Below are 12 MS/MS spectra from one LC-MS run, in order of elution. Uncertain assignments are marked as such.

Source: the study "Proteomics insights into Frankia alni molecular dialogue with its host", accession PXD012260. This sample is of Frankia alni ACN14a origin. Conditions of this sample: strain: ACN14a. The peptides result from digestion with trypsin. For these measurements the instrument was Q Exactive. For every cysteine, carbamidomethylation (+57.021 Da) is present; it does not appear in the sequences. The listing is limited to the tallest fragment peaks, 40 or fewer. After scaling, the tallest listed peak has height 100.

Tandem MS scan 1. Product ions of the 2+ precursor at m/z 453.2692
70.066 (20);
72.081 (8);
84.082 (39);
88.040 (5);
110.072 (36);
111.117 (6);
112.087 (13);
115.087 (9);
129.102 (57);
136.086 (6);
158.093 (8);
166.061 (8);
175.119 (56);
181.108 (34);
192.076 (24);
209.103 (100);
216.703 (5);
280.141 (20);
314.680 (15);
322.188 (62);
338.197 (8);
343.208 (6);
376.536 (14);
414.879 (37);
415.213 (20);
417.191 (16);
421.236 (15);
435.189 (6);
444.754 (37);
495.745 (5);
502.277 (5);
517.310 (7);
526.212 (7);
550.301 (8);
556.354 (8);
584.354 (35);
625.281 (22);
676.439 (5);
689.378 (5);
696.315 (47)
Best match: AKRVEFR, 0.45; else another sequence or form, 0.55
Fragment assignments:
* 72.081 = immonium V
* 84.082 = immonium K-NH3
* 112.087 = immonium R-NH3
* 158.093 = y1-NH3
* 175.119 = y1
* 322.188 = y2
* 444.754 = parent-NH3^2+
* 550.301 = y4
* 556.354 = a5
* 584.354 = b5
* 689.378 = y5-NH3

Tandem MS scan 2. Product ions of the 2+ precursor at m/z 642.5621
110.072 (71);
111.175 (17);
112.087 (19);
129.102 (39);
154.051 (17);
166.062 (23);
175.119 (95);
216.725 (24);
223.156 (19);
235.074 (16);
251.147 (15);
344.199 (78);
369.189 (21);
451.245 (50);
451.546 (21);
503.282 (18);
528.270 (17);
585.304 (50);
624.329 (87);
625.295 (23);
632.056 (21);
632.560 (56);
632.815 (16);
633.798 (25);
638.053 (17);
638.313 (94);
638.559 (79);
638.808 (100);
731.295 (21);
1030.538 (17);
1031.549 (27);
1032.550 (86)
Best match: none found

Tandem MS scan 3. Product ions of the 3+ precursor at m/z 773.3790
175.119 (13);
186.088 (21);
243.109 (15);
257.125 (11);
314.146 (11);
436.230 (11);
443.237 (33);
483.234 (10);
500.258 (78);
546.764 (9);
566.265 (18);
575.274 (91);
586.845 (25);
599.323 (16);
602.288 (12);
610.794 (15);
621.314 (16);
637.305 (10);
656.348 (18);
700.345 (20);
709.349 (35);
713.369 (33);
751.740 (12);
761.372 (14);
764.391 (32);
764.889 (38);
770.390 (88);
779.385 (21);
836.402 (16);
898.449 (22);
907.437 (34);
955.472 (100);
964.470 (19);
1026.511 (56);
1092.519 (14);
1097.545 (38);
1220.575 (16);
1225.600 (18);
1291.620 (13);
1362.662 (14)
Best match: HGLGAGQSAGAGQGAAAGQGGGVGPGGGR at M+1, 0.90
Fragment assignments:
* 175.119 = y1
* 186.088 = int(GQ)
* 243.109 = int(GQG)
* 257.125 = int(AGQ)
* 314.146 = int(GAGQ)
* 436.230 = b5
* 443.237 = y5
* 483.234 = y6-NH3
* 500.258 = y6
* 546.764 = b13^2+
* 566.265 = b14-H2O^2+
* 575.274 = b14^2+
* 599.323 = y7
* 610.794 = b15^2+
* 621.314 = b7
* 637.305 = b16-H2O^2+
* 656.348 = y8
* 713.369 = y9
* 761.372 = b9-H2O
* 770.390 = y10
* 779.385 = b9
* 836.402 = b10
* 898.449 = y11
* 907.437 = b11
* 955.472 = y12
* 964.470 = b12
* 1026.511 = y13
* 1092.519 = b13
* 1097.545 = y14
* 1220.575 = b15
* 1225.600 = y16
* 1291.620 = b16
* 1362.662 = b17

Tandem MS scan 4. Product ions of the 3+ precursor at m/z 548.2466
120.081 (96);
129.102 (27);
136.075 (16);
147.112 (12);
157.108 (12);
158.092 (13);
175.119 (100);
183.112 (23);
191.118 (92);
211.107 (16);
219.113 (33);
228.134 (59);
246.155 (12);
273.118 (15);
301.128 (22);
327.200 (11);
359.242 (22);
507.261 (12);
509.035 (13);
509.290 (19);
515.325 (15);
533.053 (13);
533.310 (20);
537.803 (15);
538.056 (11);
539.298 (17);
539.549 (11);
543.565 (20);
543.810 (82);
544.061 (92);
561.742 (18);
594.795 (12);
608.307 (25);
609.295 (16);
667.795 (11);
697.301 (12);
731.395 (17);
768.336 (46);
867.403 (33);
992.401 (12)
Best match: none found

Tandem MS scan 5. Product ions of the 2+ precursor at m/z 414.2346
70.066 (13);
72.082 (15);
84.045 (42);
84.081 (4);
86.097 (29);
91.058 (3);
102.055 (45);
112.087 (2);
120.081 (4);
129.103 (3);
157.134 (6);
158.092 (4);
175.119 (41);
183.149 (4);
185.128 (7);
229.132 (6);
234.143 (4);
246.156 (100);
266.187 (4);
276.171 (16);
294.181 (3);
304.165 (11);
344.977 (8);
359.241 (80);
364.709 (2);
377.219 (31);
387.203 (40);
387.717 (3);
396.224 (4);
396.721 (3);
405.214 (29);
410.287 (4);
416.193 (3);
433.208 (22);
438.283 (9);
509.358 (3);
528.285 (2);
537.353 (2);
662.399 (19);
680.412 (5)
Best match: unknown

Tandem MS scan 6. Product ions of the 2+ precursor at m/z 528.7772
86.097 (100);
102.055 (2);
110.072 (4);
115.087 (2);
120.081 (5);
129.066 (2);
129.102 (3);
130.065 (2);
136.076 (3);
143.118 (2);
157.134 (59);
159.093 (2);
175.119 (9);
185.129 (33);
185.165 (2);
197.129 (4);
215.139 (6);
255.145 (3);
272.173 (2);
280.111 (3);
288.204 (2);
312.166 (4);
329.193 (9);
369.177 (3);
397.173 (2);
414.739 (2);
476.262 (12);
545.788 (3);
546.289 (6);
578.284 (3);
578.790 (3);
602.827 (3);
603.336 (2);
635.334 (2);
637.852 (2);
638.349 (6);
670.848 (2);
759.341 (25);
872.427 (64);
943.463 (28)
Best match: no reliable match

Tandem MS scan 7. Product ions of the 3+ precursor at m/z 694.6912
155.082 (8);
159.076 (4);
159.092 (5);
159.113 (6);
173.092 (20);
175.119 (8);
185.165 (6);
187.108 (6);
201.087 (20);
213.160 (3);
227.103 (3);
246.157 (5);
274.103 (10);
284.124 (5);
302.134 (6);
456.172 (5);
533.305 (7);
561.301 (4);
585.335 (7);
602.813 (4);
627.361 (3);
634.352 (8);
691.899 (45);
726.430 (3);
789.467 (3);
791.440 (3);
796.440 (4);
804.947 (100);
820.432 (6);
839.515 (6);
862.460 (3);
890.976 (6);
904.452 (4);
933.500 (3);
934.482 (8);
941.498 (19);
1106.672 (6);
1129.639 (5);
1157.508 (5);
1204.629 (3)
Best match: no confident match

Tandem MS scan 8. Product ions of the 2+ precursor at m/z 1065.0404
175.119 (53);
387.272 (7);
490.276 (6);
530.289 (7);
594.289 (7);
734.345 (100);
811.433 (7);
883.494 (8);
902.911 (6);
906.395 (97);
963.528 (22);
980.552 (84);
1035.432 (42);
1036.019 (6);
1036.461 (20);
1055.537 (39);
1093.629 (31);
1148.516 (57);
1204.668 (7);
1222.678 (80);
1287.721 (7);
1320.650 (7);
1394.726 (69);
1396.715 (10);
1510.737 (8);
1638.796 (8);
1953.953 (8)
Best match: not identified
A peptide near this m/z would explain some peaks: VFSREDGDELPPGVNELVR/2 at m/z 1064.54, with y1 175.119, y3 387.272, b4 490.276, b6 734.345, y8 883.494, b8 906.395, y9 980.552, b9 1035.432, y10 1093.629, b10 1148.516, y11 1222.678, y13 1394.726, y15 1638.796, b18 1953.953

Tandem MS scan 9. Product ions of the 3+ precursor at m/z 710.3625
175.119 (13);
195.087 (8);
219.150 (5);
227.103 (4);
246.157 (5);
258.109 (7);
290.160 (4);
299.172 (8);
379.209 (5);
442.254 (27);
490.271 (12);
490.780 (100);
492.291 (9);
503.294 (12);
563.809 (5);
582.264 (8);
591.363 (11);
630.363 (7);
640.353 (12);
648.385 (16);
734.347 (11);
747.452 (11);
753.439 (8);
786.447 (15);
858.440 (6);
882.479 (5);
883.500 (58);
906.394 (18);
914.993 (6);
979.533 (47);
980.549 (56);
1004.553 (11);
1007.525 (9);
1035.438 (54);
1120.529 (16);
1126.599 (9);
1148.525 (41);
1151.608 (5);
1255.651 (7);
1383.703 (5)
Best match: unknown
A peptide near this m/z would explain some peaks: HGLALVGVQEFPELHGGTLR/3 at m/z 710.72, with y1 175.119, b2 195.087, b4 379.209, b5 492.291, y5 503.294, b6 591.363, y6 640.353, b7 648.385, b8 747.452, y7 753.439, y8 882.479, y9 979.533, b10 1004.553, y10 1126.599, y11 1255.651, y12 1383.703

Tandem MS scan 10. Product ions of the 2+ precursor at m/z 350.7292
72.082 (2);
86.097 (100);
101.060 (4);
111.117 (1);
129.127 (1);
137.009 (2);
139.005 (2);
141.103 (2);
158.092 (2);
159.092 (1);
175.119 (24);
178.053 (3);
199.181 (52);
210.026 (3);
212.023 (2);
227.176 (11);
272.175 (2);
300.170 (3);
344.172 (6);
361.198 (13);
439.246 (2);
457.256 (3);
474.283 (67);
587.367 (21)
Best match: no peptide assigned

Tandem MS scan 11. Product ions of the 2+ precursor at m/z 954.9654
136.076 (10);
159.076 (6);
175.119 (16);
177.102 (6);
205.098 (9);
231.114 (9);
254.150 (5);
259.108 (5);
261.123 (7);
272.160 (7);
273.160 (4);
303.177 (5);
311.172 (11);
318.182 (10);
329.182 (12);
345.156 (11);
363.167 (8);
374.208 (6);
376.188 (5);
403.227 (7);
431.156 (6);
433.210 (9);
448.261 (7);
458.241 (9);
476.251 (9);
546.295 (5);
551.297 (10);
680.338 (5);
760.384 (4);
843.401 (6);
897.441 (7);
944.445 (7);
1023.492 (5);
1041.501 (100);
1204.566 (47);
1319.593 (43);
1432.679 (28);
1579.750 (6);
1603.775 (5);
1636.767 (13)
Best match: no reliable match

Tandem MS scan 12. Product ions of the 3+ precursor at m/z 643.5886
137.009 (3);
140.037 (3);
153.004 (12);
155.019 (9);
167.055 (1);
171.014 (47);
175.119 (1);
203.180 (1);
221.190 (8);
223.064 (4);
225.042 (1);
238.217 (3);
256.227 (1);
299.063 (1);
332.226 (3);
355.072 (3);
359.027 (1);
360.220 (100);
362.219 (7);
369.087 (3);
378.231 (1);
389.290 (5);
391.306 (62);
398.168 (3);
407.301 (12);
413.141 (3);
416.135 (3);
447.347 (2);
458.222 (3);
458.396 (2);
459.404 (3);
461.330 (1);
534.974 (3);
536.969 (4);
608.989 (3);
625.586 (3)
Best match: not identified